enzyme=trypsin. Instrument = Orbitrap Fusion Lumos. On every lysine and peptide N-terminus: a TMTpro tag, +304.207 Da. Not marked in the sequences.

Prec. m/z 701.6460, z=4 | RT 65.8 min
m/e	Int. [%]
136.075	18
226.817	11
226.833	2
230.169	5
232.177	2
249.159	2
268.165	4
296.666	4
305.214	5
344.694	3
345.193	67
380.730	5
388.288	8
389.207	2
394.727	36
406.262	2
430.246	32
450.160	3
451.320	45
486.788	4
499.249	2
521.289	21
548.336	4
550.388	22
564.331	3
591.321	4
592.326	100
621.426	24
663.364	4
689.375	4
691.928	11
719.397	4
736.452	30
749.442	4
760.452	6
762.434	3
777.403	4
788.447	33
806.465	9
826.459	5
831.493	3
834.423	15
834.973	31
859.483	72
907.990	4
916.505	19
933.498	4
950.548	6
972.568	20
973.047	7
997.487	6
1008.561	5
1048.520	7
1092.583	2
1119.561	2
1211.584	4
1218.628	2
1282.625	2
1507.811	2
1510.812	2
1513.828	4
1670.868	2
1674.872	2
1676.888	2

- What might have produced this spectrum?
  - TDAPVALYGNDKDVDAVK | high, 99%

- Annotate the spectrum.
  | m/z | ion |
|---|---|
| 136.08 | Imm-Y |
| 268.17 | internal APV |
| 305.21 | tag ion |
| 406.26 | b1 |
| 450.16 | internal YGND |
| 451.32 | y1 |
| 521.29 | b2 |
| 548.34 | internal DK |
| 550.39 | y2 |
| 564.33 | a3 |
| 592.33 | b3 |
| 621.43 | y3 |
| 663.36 | internal DKD |
| 689.38 | b4 |
| 691.93 | y7^2 |
| 719.40 | internal GNDK |
| 736.45 | y4 |
| 749.44 | y8^2 |
| 760.45 | a5 |
| 762.43 | internal DKDV |
| 777.40 | internal NDKD |
| 788.45 | b5 |
| 806.47 | y9^2 |
| 826.46 | y10-NH3^2 |
| 831.49 | a6 |
| 834.97 | y10^2 |
| 859.48 | b6 |
| 907.99 | y11-NH3^2 |
| 916.51 | y11^2 |
| 950.55 | y6 |
| 972.57 | b7 |
| 973.05 | y12^2 |
| 1008.56 | y13^2 |

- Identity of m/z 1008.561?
  The peak at m/z 1008.561 is the ion y13^2, which here means the last 13 residues (ALYGNDKDVDAVK), charge 2+.

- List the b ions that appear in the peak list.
  b1, b2, b3, b4, b5, b6 and b7.